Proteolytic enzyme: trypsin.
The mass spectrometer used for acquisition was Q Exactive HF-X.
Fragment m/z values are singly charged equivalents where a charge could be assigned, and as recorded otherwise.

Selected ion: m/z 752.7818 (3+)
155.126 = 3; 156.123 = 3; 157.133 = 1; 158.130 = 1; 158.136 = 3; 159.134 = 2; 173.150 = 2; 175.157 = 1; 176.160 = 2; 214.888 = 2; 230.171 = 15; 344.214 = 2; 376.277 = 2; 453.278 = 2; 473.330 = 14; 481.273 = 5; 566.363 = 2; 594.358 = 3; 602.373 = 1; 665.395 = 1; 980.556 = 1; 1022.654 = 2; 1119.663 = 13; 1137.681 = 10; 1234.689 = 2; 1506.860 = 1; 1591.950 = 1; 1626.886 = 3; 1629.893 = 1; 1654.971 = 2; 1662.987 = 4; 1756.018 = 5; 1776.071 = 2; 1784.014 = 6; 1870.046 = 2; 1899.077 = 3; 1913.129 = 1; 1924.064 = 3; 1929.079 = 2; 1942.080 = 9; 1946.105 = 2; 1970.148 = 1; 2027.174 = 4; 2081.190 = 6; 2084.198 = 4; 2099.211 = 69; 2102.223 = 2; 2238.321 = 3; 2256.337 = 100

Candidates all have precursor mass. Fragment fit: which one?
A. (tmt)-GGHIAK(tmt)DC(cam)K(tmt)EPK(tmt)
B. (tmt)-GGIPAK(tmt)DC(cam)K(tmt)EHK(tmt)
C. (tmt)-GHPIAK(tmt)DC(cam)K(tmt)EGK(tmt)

Result: A, (tmt)-GGHIAK(tmt)DC(cam)K(tmt)EPK(tmt). Matching the b and y ions to the spectrum gives 18 for A, 4 for B and 2 for C.

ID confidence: 0.99
Peaks accounted for: 2256.337 precursor | 230.171 whole tag | 473.330 y2 | 1119.663 y5 | 1137.681 b7 | 1784.014 b10 | 481.273 b3 | 1756.018 a10 | 1662.987 y8 | 594.358 b4 | 1234.689 y6 | 453.278 a3 | 1022.654 b6 | 1654.971 b9 | 344.214 b2 | 566.363 a4 | 1776.071 y9 | 376.277 y1 | 665.395 b5 | 1591.950 y7 | 602.373 y3 | 1970.148 y11 | 1913.129 y10